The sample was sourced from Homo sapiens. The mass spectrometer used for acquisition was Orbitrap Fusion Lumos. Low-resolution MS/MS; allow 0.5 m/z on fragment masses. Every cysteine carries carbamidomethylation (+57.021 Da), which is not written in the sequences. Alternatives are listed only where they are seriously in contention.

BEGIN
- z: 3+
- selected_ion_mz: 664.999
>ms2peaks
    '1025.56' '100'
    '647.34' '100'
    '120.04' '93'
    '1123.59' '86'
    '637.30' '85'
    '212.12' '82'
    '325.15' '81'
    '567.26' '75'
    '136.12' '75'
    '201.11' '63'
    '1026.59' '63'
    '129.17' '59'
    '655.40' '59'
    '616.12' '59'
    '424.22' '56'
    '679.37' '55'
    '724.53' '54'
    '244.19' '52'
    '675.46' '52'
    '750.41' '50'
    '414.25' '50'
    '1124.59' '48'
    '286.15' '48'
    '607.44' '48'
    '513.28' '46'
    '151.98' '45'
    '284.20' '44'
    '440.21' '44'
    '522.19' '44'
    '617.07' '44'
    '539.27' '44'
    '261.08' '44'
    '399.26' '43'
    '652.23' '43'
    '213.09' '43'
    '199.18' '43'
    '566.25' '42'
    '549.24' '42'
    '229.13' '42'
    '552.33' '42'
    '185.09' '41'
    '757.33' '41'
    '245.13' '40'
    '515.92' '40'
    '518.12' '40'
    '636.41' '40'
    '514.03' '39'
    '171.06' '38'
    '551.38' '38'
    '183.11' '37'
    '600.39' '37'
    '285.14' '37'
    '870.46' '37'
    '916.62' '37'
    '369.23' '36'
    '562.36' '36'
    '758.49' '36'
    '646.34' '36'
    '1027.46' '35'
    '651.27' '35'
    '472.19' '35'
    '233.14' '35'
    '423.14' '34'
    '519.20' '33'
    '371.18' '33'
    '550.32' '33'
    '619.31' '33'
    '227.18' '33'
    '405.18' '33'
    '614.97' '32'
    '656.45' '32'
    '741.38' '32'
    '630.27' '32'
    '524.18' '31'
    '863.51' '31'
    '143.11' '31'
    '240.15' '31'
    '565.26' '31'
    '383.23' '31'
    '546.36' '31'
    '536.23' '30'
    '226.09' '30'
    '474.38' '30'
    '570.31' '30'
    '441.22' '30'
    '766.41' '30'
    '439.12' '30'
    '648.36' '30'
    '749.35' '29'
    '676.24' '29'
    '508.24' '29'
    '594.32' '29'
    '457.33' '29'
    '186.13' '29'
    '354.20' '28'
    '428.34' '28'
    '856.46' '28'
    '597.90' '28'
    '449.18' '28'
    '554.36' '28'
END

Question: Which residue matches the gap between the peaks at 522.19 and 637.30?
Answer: Observed difference: 115.11. Matching residue: aspartate (D). Residue mass: 115.03.

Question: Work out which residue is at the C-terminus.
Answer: K, lysine.

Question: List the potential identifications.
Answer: LGLDFPNLPYLIDGT[Phospho]HK
How sure: secure
Could also be: nothing close

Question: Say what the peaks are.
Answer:
- 120.04: immonium F
- 136.12: immonium Y
- 171.06: b2
- 284.20: y2 or b3
- 399.26: b4
- 514.03: y8++
- 522.19: y4
- 546.36: b5
- 562.36: y9++
- 637.30: y5
- 724.53: y12++
- 749.35: y13-H3PO4++
- 750.41: y6
- 757.33: b7
- 863.51: y7
- 870.46: b8
- 1123.59: y9
- 1124.59: y9 isotope